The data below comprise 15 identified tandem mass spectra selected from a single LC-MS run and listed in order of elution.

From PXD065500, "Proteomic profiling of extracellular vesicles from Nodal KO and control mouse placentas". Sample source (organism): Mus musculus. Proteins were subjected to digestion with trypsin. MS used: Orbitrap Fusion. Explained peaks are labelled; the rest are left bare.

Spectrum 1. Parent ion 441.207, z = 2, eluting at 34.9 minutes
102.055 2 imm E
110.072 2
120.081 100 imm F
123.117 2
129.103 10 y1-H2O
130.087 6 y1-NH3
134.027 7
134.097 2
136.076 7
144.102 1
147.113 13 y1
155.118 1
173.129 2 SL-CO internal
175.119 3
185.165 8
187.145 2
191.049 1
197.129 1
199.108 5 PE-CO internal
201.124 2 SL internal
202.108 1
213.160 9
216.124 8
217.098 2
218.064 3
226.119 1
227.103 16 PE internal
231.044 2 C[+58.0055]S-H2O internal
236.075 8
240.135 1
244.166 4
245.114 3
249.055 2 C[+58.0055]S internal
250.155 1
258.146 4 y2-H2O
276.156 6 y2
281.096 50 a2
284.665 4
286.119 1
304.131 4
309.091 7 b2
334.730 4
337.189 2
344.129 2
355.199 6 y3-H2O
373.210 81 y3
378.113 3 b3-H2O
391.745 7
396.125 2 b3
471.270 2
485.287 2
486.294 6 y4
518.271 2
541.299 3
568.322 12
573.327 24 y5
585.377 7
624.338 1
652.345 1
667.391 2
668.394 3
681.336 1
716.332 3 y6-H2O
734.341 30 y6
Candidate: FC[+58.0055]SLPEK (0.90)
Neutral mass: 880.399 Da

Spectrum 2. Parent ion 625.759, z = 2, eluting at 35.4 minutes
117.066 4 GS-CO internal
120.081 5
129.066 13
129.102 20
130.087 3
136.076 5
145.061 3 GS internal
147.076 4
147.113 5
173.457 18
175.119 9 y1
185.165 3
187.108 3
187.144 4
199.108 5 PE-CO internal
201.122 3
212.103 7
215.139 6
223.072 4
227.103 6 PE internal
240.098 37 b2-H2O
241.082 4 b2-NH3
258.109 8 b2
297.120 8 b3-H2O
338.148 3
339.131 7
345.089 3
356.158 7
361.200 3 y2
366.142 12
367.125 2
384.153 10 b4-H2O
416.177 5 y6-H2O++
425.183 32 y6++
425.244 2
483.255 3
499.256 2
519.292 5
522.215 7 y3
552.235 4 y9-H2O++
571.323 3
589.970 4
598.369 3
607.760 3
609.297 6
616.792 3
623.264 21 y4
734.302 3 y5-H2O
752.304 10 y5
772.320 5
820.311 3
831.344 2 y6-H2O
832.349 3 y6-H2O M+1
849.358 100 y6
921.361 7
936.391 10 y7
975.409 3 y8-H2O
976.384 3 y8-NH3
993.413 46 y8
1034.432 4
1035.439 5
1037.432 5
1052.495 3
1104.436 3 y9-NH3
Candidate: EQGSPETC[+58.0055]WR (0.90)
Neutral mass: 1249.503 Da

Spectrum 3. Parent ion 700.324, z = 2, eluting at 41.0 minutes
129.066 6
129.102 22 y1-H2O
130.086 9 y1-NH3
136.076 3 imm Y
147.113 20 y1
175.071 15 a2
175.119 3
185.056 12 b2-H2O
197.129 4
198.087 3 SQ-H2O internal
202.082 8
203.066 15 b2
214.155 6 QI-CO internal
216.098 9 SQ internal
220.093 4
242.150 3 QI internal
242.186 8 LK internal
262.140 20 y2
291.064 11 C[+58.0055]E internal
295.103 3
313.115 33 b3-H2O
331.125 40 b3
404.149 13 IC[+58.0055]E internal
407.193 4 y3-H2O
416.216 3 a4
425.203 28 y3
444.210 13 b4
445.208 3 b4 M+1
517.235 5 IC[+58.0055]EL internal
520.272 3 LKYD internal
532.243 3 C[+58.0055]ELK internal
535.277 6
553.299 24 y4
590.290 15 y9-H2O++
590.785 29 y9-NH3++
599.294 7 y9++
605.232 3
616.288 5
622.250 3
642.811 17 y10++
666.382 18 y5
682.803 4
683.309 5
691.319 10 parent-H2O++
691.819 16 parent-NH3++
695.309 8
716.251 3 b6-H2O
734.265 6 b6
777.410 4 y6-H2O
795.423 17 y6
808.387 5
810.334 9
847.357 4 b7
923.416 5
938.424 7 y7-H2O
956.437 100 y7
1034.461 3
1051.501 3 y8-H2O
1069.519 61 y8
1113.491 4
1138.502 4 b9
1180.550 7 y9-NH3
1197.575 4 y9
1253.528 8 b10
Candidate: DSQIC[+58.0055]ELKYDK (0.90)
Neutral mass: 1398.633 Da

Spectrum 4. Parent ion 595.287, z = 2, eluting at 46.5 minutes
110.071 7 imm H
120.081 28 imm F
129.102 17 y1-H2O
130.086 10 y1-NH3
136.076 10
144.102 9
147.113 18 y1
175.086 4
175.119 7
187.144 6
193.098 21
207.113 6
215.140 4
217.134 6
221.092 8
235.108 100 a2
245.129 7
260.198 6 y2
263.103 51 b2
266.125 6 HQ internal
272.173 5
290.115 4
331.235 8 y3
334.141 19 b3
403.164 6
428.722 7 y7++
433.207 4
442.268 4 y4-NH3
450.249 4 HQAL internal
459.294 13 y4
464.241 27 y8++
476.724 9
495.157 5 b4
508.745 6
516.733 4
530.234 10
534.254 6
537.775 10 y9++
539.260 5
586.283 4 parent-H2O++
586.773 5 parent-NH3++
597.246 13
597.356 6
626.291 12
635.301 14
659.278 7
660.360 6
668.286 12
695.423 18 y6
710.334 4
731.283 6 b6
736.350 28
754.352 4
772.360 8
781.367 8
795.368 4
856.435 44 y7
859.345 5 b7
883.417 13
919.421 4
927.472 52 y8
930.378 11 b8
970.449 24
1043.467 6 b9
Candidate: DFAC[+58.0055]VHQALK (0.90)
Neutral mass: 1188.559 Da

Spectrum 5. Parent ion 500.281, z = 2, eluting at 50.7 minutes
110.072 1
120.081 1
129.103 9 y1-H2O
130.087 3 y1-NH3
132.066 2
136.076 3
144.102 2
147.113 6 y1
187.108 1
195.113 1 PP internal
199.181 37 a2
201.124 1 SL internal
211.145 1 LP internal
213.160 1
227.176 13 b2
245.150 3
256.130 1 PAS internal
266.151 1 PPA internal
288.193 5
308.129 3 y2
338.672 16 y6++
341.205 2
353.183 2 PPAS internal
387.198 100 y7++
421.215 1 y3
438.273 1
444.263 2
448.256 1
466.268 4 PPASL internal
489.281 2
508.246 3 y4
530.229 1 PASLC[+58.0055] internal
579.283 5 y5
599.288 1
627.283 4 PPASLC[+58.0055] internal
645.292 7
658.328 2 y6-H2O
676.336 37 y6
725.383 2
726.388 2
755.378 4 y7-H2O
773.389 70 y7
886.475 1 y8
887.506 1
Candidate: ILPPASLC[+58.0055]K (0.90)
Neutral mass: 998.547 Da

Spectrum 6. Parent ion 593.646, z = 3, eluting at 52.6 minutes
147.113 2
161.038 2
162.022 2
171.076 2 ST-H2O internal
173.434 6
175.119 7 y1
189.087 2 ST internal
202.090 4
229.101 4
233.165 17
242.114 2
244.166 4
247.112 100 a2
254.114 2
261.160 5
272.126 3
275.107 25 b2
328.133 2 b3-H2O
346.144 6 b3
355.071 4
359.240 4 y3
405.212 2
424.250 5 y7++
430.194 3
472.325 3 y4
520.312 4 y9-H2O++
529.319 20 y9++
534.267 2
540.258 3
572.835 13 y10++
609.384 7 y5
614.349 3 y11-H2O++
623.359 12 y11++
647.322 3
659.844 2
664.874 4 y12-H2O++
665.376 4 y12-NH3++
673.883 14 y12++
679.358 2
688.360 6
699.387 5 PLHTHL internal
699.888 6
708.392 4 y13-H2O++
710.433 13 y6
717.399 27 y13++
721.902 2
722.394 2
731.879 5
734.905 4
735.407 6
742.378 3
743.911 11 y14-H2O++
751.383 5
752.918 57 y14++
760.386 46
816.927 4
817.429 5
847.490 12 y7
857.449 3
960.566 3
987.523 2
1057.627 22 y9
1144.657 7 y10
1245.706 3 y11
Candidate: C[+58.0055]IASTTSPLHTHLALR (0.90)
Neutral mass: 1777.916 Da

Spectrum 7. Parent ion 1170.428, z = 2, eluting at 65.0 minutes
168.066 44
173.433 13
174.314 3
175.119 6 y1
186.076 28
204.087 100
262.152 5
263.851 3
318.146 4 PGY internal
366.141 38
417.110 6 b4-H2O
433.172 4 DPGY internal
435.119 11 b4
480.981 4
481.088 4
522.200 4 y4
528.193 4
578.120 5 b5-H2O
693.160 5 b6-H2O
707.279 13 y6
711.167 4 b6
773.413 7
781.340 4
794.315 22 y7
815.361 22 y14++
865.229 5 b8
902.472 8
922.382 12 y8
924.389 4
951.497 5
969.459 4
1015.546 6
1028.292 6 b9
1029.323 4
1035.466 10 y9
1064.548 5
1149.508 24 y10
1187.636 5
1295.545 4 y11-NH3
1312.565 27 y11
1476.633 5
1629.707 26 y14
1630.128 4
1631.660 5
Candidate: DC[+58.0055]GTC[+58.0055]DPGYYNLQSGQGC[+58.0055]ER (0.90)
Neutral mass: 2338.841 Da

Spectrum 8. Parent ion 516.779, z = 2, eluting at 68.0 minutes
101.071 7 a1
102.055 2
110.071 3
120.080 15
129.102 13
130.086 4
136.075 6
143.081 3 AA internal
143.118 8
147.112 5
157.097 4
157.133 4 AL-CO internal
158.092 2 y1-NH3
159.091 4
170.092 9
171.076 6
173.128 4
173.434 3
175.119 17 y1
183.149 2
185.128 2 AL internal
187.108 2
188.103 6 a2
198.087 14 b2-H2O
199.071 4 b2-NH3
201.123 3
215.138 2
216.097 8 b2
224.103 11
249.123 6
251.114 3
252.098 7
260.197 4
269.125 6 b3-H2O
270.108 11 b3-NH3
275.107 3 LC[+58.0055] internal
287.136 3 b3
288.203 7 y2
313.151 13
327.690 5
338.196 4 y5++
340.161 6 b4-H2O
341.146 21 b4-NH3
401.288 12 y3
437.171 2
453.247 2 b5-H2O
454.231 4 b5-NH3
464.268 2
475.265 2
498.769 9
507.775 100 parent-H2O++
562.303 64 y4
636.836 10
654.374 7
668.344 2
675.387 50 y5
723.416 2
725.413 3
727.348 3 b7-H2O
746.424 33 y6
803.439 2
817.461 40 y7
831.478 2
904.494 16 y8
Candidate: QSAALC[+58.0055]LLR (0.90)
Neutral mass: 1031.543 Da

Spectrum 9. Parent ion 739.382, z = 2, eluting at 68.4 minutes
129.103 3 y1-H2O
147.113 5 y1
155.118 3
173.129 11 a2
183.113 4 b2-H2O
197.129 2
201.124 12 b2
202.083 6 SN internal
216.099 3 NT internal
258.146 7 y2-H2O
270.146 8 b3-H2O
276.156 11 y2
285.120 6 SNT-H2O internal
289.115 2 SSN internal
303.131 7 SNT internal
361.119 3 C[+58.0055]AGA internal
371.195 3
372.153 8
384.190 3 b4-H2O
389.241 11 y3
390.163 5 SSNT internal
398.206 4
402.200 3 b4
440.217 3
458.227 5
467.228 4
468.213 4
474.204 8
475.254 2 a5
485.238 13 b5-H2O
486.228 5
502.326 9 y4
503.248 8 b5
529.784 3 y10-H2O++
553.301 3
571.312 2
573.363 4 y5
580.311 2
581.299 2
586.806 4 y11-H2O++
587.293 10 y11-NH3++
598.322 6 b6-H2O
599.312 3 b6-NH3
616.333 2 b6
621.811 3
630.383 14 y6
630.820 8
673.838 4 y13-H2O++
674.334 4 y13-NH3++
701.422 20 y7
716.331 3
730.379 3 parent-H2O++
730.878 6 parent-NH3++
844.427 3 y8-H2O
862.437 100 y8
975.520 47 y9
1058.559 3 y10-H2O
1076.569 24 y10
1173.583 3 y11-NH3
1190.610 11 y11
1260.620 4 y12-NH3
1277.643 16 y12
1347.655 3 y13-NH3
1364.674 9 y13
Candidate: LSSNTIC[+58.0055]AGALIEK (0.90)
Neutral mass: 1476.749 Da

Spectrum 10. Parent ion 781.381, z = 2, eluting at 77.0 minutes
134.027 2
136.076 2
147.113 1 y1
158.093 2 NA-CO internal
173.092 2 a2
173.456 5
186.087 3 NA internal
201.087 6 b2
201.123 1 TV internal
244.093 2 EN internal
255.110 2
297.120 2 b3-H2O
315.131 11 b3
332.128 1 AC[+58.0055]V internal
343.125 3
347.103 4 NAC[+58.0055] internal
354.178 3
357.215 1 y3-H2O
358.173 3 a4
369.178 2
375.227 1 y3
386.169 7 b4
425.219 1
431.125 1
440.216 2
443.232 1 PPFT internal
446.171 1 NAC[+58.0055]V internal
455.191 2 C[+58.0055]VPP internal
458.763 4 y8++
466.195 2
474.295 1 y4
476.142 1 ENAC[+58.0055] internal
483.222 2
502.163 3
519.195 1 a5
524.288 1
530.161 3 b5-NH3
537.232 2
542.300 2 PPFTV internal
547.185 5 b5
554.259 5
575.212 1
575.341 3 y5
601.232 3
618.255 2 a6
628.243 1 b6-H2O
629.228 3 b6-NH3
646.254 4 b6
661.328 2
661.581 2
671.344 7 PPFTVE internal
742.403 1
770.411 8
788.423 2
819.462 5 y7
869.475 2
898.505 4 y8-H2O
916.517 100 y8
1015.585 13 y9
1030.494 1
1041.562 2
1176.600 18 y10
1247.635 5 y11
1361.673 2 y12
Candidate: AENAC[+58.0055]VPPFTVEVK (0.90)
Neutral mass: 1560.747 Da

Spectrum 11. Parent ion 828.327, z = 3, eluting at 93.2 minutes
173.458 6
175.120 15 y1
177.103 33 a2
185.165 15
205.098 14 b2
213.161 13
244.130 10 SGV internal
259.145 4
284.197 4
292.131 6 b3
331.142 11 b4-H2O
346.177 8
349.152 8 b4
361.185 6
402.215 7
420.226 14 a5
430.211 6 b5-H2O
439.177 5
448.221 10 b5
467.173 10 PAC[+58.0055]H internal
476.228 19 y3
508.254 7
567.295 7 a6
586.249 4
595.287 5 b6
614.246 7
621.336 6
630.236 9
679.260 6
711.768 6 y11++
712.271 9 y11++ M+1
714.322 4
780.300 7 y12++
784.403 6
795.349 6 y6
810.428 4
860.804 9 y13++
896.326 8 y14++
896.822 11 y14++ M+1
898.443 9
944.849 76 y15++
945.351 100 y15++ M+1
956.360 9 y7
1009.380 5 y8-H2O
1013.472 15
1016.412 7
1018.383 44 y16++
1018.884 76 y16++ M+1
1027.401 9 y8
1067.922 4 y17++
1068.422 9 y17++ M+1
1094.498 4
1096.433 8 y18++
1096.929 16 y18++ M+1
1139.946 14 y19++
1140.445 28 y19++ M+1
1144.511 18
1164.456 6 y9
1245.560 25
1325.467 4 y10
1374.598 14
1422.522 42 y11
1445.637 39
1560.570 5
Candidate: GFSGVFPAC[+58.0055]HPC[+58.0055]HAC[+58.0055]FGDWDR (0.90)
Neutral mass: 2481.959 Da

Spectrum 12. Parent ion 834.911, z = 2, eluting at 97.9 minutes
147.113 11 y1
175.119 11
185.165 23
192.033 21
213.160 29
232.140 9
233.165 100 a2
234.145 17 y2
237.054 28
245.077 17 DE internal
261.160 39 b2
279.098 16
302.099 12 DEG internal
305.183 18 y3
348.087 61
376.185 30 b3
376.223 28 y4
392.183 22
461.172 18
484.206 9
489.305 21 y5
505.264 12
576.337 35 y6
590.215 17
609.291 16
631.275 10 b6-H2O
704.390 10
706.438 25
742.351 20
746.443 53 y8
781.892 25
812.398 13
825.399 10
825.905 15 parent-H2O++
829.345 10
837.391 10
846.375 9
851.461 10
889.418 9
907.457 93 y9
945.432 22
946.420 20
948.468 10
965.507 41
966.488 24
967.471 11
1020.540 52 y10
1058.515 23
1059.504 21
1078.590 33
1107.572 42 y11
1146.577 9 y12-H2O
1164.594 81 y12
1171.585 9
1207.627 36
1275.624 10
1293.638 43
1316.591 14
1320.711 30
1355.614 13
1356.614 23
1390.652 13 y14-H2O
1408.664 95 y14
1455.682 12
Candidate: FLDEGSLC[+58.0055]GLSIAASK (0.90)
Neutral mass: 1667.807 Da

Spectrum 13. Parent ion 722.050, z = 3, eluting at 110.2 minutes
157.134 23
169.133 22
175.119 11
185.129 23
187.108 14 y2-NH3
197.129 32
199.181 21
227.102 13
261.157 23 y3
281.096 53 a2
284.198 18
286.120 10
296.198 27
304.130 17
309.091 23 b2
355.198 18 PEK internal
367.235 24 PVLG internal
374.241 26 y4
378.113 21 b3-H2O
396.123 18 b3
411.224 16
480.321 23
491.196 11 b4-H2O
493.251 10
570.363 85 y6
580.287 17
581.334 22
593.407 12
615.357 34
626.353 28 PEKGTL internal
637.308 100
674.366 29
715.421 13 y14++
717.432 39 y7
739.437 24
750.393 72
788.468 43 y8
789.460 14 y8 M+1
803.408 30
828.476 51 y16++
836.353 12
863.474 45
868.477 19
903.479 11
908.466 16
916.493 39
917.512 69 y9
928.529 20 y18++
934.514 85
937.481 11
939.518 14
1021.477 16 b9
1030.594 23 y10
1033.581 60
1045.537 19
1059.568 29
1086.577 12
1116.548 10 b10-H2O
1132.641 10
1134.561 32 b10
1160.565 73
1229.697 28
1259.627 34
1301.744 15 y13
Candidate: FC[+58.0055]SLPEKGTLIEAFPVLGGK (0.90)
Neutral mass: 2163.128 Da
Looks chimeric with: DVPVVAILGSGGGFR/2 at m/z 722.40, with 175.119 = y1, 411.224 = b4, 493.251 = y5, 580.287 = y6, 581.334 = b6, 637.308 = y7, 750.393 = y8, 863.474 = y9, 934.514 = y10, 1033.581 = y11, 1132.641 = y12, 1229.697 = y13

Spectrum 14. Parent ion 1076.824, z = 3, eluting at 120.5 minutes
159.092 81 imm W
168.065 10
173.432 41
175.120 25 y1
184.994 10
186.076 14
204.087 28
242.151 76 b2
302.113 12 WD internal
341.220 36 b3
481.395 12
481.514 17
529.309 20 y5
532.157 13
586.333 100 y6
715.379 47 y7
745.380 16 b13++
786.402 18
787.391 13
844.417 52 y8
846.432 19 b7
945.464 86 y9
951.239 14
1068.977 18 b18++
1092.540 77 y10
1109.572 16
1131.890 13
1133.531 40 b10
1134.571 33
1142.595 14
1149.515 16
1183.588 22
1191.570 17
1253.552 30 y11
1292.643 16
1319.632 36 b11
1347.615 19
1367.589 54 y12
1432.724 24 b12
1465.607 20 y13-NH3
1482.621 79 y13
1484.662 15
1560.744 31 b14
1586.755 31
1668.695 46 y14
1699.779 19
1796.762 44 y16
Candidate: LQVFDKDTGEWLGAWDNC[+58.0055]FTEEGPSAVR (0.90)
Neutral mass: 3227.450 Da

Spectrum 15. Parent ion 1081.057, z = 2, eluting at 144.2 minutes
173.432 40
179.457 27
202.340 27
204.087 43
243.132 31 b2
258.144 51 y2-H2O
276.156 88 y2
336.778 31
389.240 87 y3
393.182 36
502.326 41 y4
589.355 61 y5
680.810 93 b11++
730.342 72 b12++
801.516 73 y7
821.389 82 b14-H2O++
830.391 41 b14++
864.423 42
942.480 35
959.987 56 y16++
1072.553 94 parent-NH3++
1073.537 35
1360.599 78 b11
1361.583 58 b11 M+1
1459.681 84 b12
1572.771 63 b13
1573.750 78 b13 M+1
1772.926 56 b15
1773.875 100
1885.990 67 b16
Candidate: IETELRDIC[+58.0055]NDVLSLLEK (0.90)
Neutral mass: 2160.099 Da